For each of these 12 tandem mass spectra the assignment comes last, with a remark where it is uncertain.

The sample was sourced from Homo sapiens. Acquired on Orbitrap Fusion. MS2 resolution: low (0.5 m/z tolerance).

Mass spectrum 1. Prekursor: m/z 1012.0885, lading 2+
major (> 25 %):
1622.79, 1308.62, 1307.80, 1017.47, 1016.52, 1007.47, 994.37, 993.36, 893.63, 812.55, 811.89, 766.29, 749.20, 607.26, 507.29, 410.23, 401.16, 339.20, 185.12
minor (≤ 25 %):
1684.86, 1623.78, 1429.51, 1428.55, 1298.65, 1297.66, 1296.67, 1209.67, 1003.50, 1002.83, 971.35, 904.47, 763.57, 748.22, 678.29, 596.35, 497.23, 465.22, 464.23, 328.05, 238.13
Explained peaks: 339.20 = y3 +PSK(+8.01), 410.23 = y4 +A, 497.23 = y5 +S, 596.35 = y6 +V, 1016.52 = y10, 1209.67 = y12 +GK(+8.01), 763.57 = y15(2+) +TQS, 1622.79 = y16 +P, 811.89 = y16(2+), 893.63 = y17(2+) +Y, 238.13 = b2 +TK(+8.01), 401.16 = b3 +Y, 1007.47 = b9, 1684.86 = b16, 1297.66 = b12-NH3, 1296.67 = y13 or b12-H2O, 1002.83 = parent-H2O(2+), 1017.47 = y10 isotope, 1298.65 = b12-NH3 isotope, 1623.78 = y16 isotope
Candidate sequences:
* TK(+8.01)YPTQSGK(+8.01)PPLLVSAPSK(+8.01)	99%
Formula: C73[13C]18H151N17[15N]6O27 | Calculated monoisotopic mass: 2022.1576 Da | Explained intensity: 55% | Organism: Homo sapiens

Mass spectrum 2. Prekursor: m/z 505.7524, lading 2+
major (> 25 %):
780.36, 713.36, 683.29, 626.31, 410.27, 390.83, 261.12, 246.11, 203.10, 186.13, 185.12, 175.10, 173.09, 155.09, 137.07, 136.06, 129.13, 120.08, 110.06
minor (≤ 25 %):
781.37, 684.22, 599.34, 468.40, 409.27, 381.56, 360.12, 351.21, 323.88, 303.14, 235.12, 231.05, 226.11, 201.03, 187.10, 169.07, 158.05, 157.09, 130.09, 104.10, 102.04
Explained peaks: 185.12 = y1 +R(+10.01), 410.27 = y4 +GPA, 626.31 = y6 +SE, 683.29 = y7 +G, 780.36 = y8 +P, 390.83 = y8(2+), 231.05 = b2 +MV, 203.10 = a2, 684.22 = y7 isotope, 781.37 = y8 isotope
Candidate sequences:
* MVPGSEGPAR(+10.01)	99%
Formula: C35[13C]6H69N9[15N]4O14S | Calculated monoisotopic mass: 1009.4890 Da | Explained intensity: 28% | Organism: Homo sapiens

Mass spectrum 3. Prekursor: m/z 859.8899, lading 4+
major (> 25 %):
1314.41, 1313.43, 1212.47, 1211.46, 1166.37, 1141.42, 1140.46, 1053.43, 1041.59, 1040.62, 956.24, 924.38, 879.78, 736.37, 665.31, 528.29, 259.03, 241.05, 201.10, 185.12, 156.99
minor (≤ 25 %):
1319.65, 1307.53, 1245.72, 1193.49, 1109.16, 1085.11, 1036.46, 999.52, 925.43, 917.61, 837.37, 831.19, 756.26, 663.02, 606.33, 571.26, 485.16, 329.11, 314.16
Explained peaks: 329.11 = y3 +SSK(+8.01), 528.29 = y5 +AQ, 665.31 = y6 +H, 736.37 = y7 +A, 837.37 = y8 +T, 924.38 = y9 +S, 1053.43 = y10 +E, 1140.46 = y11 +S, 571.26 = y11(2+), 1211.46 = y12 +A, 606.33 = y12(2+), 663.02 = y13(2+) +L, 1040.62 = y20(2+), 1109.16 = y21(2+) +H, 1245.72 = y24(2+) +DSA, 879.78 = y25(3+) +F, 917.61 = y26(3+) +L, 1085.11 = y30(3+), 185.12 = b2 +LA, 314.16 = b3 +E, 999.52 = b18(2+), 1036.46 = y10-NH3, 1193.49 = y12-H2O, 1307.53 = y13-NH3, 156.99 = a2, 925.43 = y9 isotope, 1141.42 = y11 isotope, 1212.47 = y12 isotope
Candidate sequences:
* LAEEEDLFDSAHPEEGDLDLASESTAHAQSSK(+8.01)	99%
Formula: C137[13C]6H218N36[15N]2O60 | Calculated monoisotopic mass: 3435.5317 Da | Explained intensity: 74%

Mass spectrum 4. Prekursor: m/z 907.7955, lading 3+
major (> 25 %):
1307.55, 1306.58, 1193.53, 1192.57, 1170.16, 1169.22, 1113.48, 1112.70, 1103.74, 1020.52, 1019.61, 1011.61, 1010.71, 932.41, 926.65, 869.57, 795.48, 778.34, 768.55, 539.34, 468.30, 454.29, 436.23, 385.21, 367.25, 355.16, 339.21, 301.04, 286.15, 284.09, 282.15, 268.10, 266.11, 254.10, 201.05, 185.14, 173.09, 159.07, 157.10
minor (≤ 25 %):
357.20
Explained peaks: 284.09 = y2 +EK(+8.01), 355.16 = y3 +A, 468.30 = y4 +L, 539.34 = y5 +A, 795.48 = y7 +QQ, 932.41 = y8 +H, 1192.57 = y10 +PY, 1306.58 = y11 +N, 768.55 = y13(2+) +TQ, 869.57 = y15(2+) +SD, 926.65 = y16(2+) +N, 1019.61 = y17(2+) +W, 1112.70 = y19(2+) +SV, 1169.22 = y20(2+) +I, 185.14 = b2 +LA, 286.15 = b3 +T, 385.21 = b4 +V, 266.11 = y2-H2O, 778.34 = y7-NH3, 1010.71 = y17-H2O(2+), 268.10 = b3-H2O, 157.10 = a2, 357.20 = a4, 159.07 = Imm-W, 1193.53 = y10 isotope, 1307.55 = y11 isotope
Candidate sequences:
* LATVISVWNSDTQNPYHQQALAEK(+8.01)	99%
Formula: C114[13C]6H185N31[15N]2O39 | Calculated monoisotopic mass: 2720.3649 Da | Explained intensity: 70% | Organism: Homo sapiens

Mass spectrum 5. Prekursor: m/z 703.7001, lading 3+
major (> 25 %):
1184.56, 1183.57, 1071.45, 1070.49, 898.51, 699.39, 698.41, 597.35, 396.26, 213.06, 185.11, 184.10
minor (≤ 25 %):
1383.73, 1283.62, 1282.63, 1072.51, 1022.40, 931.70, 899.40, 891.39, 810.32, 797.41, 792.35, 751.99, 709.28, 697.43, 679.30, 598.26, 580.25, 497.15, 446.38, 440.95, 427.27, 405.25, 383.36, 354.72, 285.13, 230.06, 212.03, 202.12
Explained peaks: 185.11 = y1 +R(+10.01), 427.27 = y3 +LE, 597.35 = y5 +GL, 698.41 = y6 +T, 797.41 = y7 +V, 898.51 = y8 +T, 1070.49 = y10 +GD, 1183.57 = y11 +I, 1282.63 = y12 +V, 1383.73 = y13 +T, 230.06 = b2 +QT, 580.25 = y5-NH3, 751.99 = y14-H2O(2+), 931.70 = y17-H2O(2+), 212.03 = b2-H2O, 213.06 = b2-NH3, 709.28 = b6-NH3, 810.32 = b7-NH3, 697.43 = b13-H2O(2+), 202.12 = a2, 598.26 = y5 isotope, 699.39 = y6 isotope, 899.40 = y8 isotope, 1071.45 = y10 isotope, 1184.56 = y11 isotope, 1283.62 = y12 isotope
Candidate sequences:
* QTPDFHTVIGDTVTGLLER(+10.01)	99%
Formula: C86[13C]6H147N21[15N]4O31 | Calculated monoisotopic mass: 2108.0778 Da | Explained intensity: 76% | Organism: Homo sapiens

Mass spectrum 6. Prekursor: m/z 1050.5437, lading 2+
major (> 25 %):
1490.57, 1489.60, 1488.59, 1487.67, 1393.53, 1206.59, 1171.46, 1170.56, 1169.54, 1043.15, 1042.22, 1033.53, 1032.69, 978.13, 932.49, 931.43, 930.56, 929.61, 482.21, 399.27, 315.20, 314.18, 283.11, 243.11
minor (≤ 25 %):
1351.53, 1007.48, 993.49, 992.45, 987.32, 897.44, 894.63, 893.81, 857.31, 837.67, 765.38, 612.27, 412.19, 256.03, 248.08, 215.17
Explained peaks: 283.11 = y2 +K(+8.01)Q, 412.19 = y3 +E, 612.27 = y5 +AE, 992.45 = y8 +K(+8.01)ED, 1351.53 = y11 +EET, 1487.67 = y12 +K(+8.01), 837.67 = y14(2+) +SV, 893.81 = y15(2+) +L, 929.61 = y16(2+) +A, 243.11 = b2 +LE, 314.18 = b3 +A, 1007.48 = b9, 1488.59 = b13, 215.17 = a2, 399.27 = a4, 1489.60 = b13 isotope
Candidate sequences:
* LEALSVK(+8.01)EETK(+8.01)EDAEEK(+8.01)Q	99%
Formula: C69[13C]18H146N16[15N]6O36 | Calculated monoisotopic mass: 2099.0696 Da | Explained intensity: 41% | Organism: Homo sapiens

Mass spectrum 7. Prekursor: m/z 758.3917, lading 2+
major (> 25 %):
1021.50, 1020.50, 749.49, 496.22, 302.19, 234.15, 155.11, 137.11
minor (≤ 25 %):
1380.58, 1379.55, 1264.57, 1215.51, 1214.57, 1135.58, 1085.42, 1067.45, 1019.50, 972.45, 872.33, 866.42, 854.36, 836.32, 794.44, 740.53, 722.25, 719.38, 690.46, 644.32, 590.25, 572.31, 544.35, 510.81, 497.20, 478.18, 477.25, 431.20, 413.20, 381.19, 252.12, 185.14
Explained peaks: 155.11 = y1 +K(+8.01), 302.19 = y2 +F, 431.20 = y3 +E, 544.35 = y4 +I, 794.44 = y6 +NK(+8.01), 1020.50 = y8 +PE, 510.81 = y8(2+), 1135.58 = y9 +D, 1264.57 = y10 +E, 1379.55 = y11 +D, 690.46 = y11(2+), 252.12 = b2 +K(+8.01)D, 381.19 = b3 +E, 496.22 = b4 +D, 722.25 = b6 +PE, 836.32 = b7 +N, 972.45 = b8 +K(+8.01), 1085.42 = b9 +I, 1214.57 = b10 +E, 137.11 = y1-H2O, 413.20 = y3-H2O, 234.15 = b2-H2O, 1067.45 = b9-H2O, 749.49 = parent-H2O(2+), 497.20 = b4 isotope, 1021.50 = y8 isotope, 1215.51 = b10 isotope, 1380.58 = y11 isotope
Candidate sequences:
* K(+8.01)DEDPENK(+8.01)IEFK(+8.01)	99%
Formula: C47[13C]18H102N10[15N]6O24 | Calculated monoisotopic mass: 1514.7679 Da | Explained intensity: 80% | Organism: Homo sapiens

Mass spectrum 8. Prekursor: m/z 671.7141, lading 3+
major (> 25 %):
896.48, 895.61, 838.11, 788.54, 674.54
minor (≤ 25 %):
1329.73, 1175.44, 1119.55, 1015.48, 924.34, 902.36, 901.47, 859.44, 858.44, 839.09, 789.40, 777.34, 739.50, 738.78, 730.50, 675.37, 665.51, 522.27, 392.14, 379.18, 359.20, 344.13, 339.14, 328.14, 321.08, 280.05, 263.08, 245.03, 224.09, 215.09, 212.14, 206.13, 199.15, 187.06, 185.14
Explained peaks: nothing assigned
Candidate sequences: unknown

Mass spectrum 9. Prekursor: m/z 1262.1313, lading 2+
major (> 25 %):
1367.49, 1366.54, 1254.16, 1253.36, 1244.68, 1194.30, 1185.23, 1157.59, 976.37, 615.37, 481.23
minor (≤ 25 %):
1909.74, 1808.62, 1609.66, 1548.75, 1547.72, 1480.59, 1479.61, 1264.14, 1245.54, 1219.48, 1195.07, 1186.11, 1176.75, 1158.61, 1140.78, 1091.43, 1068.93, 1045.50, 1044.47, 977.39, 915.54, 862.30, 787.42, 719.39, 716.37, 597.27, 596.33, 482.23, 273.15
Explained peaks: 481.23 = y5, 596.33 = y6 +D, 862.30 = y8 +HE, 976.37 = y9 +N, 1091.43 = y10 +D, 1219.48 = y11 +Q, 1366.54 = y12 +F, 1479.61 = y13 +I, 1068.93 = y19(2+), 1194.30 = y21(2+) +K(+8.01)D, 273.15 = b2 +K(+8.01)K(+8.01), 615.37 = b5 +DQV, 716.37 = b6 +T, 787.42 = b7 +A, 915.54 = b8 +Q, 1044.47 = b9 +E, 1157.59 = b10 +I, 1547.72 = b13 +FQD, 1185.23 = b21(2+) or y21-H2O(2+), 1253.36 = parent-H2O(2+), 482.23 = y5 isotope, 977.39 = y9 isotope, 1158.61 = b10 isotope, 1367.49 = y12 isotope, 1548.75 = b13 isotope
Candidate sequences:
* K(+8.01)K(+8.01)DQVTAQEIFQDNHEDGPTAK(+8.01)	99%
Formula: C88[13C]18H167N25[15N]6O39 | Calculated monoisotopic mass: 2522.2463 Da | Explained intensity: 65% | Organism: Homo sapiens

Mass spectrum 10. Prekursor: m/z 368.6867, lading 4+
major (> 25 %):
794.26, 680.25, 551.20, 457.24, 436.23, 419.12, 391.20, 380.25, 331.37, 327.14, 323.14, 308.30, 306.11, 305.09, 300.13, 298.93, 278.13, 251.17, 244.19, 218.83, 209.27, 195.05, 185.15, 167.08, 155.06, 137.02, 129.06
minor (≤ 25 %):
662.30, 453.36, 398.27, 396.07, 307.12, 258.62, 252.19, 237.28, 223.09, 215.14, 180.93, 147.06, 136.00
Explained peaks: 185.15 = y1 +R(+10.01), 300.13 = y2 +D, 551.20 = y4 +DK(+8.01), 680.25 = y5 +E, 794.26 = y6 +N, 167.08 = y1-H2O, 662.30 = y5-H2O, 218.83 = b4(2+) or y3(2+), 419.12 = b4-NH3 or y3-NH3, 436.23 = y3 or b4
Candidate sequences:
* LQGHLENEDK(+8.01)DR(+10.01)	99%
Formula: C47[13C]12H96N14[15N]6O23 | Calculated monoisotopic mass: 1470.7182 Da | Explained intensity: 34% | Organism: Homo sapiens

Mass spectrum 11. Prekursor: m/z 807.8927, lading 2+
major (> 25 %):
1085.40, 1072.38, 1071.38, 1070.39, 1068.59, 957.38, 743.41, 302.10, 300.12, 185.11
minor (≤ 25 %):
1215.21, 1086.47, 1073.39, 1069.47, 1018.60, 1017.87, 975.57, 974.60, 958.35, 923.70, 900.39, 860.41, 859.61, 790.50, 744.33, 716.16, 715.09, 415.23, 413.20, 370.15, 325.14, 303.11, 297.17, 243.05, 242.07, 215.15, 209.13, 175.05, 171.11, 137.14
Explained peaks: nothing assigned
Candidate sequences: unknown

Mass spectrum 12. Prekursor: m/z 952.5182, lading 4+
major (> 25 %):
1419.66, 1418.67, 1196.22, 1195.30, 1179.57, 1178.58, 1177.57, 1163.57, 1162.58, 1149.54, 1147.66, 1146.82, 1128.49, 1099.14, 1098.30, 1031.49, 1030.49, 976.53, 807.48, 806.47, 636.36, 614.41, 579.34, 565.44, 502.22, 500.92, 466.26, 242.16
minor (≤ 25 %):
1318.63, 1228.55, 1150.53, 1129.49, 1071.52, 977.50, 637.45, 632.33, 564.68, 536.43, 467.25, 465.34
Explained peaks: nothing assigned
Candidate sequences: unassigned